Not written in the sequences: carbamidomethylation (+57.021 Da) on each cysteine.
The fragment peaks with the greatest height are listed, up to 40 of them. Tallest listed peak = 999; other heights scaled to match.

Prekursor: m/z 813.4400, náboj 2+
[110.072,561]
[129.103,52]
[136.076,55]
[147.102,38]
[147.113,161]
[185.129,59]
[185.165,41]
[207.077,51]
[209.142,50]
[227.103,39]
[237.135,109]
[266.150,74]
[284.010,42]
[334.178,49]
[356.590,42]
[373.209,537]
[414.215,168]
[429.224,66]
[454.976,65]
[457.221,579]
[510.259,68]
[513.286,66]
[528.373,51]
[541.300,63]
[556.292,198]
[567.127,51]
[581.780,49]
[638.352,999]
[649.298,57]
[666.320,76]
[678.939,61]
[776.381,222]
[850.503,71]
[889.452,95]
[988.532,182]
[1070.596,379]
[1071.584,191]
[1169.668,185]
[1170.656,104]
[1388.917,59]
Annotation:
y1 +K: 147.113
y3 +PE: 373.209
y5 +PA: 541.300
y6 +P: 638.352
y8 +IV: 850.503
y10 +GY: 1070.596
y11 +V: 1169.668
b1 +[+43.0058]-Y: 207.077
b3 +LH: 457.221
b4 +V: 556.292
b6 +GY: 776.381
b7 +I: 889.452
b8 +V: 988.532
y1-18: 129.103
a3: 429.224
HV-28 internal: 209.142
PE internal: 227.103
HV internal: 237.135
PPA internal: 266.150
GYI internal: 334.178
imm H: 110.072
imm Y: 136.076
Candidate: [+43.0058]-YLHVGYIVPPAPEK [99%]
Mods: carbamylation on the N-terminus
Molecular formula: C78H116N18O20
Monoisotopic mass: 1624.8613 Da
Matched intensity: 79%
Bonds covered: 9 of 13
Precursor neutral mass: 1624.865 Da
Order not fixed by the main ion series: L2-H3, G5-Y6, P10-A11, P12-E13

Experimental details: Sample: Homo sapiens. Sample conditions: strain: HEK293T; material: cells; method: Q Exactive, data-dependent MS/MS. The proteins were cleaved with trypsin. Peptide fragmentation: HCD.